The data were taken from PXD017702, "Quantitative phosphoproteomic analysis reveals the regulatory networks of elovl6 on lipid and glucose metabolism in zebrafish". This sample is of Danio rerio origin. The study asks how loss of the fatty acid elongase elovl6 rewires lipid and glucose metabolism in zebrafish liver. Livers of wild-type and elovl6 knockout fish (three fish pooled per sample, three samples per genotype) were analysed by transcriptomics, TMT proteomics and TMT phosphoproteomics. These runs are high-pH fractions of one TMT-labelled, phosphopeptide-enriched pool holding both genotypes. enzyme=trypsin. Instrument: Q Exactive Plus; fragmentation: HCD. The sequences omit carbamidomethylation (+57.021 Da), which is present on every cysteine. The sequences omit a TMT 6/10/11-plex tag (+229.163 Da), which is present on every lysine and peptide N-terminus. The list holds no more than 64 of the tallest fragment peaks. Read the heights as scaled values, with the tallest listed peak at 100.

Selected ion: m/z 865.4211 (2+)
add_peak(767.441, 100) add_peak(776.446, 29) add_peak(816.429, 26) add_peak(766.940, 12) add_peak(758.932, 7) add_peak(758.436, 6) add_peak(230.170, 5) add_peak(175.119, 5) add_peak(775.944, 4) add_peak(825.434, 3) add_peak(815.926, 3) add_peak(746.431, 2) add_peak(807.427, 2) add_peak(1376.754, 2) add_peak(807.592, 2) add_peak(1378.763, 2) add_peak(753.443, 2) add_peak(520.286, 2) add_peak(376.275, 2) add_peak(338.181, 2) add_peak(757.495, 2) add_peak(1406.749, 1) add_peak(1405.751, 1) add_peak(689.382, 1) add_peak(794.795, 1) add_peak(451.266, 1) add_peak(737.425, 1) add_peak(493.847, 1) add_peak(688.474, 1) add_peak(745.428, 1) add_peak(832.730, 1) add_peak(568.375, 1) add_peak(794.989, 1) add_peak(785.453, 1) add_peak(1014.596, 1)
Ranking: {"TKS[Phospho]QES[Phospho]LYR": "fairly confident"}
PTMs: phosphorylation on S3 and phosphorylation on S6 | Molecular formula: C63[13C]8H120N16[15N]2O27P2 | Matched intensity: 19% | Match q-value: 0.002 | Organism: Danio rerio
Matched peaks: 175.119 y1 | 230.170 cleaved tag | 338.181 y2 | 451.266 y3 | 520.286 y4-H3PO4 | 688.474 b2 | 757.495 b3-H3PO4 | 816.429 prec-H3PO4 2+ | 1014.596 b5-H3PO4